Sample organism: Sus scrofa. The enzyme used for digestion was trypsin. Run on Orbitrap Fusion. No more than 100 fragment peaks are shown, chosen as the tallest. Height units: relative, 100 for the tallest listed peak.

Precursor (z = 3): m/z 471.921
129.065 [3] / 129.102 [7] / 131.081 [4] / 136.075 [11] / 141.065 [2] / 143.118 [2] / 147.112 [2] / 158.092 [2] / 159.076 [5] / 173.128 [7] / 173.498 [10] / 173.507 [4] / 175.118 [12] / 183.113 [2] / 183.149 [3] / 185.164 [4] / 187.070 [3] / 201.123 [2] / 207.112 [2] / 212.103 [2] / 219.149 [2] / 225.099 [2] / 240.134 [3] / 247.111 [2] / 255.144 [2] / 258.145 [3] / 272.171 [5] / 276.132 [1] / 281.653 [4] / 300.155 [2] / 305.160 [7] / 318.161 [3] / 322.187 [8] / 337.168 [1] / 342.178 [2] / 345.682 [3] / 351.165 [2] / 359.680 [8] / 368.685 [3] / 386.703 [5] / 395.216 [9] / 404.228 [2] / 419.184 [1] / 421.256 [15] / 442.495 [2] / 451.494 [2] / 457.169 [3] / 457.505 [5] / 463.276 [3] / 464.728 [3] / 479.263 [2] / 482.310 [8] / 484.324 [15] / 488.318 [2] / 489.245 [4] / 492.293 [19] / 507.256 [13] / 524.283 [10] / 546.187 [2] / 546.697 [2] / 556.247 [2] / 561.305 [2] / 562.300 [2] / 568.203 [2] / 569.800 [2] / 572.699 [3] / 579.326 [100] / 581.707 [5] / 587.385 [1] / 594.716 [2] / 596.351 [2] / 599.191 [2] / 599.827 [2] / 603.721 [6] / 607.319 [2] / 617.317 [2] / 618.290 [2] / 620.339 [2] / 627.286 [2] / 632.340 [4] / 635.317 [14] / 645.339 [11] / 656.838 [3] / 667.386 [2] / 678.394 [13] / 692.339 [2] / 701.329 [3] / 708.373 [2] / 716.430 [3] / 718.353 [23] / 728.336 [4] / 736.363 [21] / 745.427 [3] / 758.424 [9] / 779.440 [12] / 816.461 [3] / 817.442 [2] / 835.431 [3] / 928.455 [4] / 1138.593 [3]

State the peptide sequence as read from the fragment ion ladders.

The 3+ precursor at m/z 471.921 corresponds to a neutral mass of 1412.741 Da.

y fragments, read from the C-terminus, starting with one water and one proton (19.018):
y1 175.118: +156.100 = R
y2 322.187: +147.069 = F
y3 421.256: +99.069 = V
y4 492.293: +71.037 = A
y5 579.326: +87.033 = S
y6 678.394: +99.068 = V
y7 779.440: +101.046 = T
Beyond the last y ion, up to the whole peptide (MH+): 634.31 = residues not identified by this step

b ions: N-terminus first, starting mass one proton (1.007):
b 507.256: +506.249 = residues not identified by this step
b 635.317: +128.061 = Q
b 736.363: +101.046 = T
b 835.431: +99.068 = V

Putting the steps together: {506.249}QTVSAVFR. This is not a full sequence.

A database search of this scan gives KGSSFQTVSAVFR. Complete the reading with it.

KGSSF accounts for the 506.249 gap (calc. 506.249).
Peptide mass: 1412.741 Da (calculated).

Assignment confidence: 99%
Fragment annotation: SA-CO internal at 131.081, SA-H2O internal at 141.065, y1-NH3 at 158.092, SA internal at 159.076, TV-CO internal at 173.128, y1 at 175.118, TV-H2O internal at 183.113, TV internal at 201.123, VSA-H2O internal at 240.134, b3-H2O at 255.144, VSA internal at 258.145, FQ internal at 276.132, y5-NH3^2+ at 281.653, y2-NH3 at 305.160, b6^2+ at 318.161, y2 at 322.187, b4-H2O at 342.178, b7-H2O^2+ at 359.680, b7^2+ at 368.685, y3-NH3 at 404.228, y3 at 421.256, a5 at 479.263, b5-H2O at 489.245, y4 at 492.293, b5 at 507.256, y5-NH3 at 562.300, y5 at 579.326, a6 at 607.319, b6-NH3 at 618.290, b6 at 635.317, y6 at 678.394, a7 at 708.373, b7-H2O at 718.353, b7 at 736.363, y7 at 779.440, b8 at 835.431